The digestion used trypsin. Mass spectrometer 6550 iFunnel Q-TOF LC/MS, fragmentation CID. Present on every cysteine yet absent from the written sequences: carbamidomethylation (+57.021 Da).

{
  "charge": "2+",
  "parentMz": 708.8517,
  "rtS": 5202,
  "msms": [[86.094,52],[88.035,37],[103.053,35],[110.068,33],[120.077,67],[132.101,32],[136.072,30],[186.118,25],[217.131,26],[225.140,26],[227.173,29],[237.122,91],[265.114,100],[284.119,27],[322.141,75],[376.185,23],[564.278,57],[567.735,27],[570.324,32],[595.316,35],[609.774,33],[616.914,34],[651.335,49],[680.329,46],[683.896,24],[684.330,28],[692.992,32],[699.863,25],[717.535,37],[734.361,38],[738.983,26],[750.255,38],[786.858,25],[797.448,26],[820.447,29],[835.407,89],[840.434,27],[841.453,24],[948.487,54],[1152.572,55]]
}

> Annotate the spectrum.
  86.094 imm(L/I)
  237.122 a2
  265.114 b2
  322.141 b3
  564.278 b5-H2O
  734.361 y5
  835.407 y6
  948.487 y7
  1152.572 y9

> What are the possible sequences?
TYGFLTPEFWR
Probability correct: 0.99

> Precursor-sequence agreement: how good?
That is an error of +1.0 ppm, since the calculated m/z is 708.8510.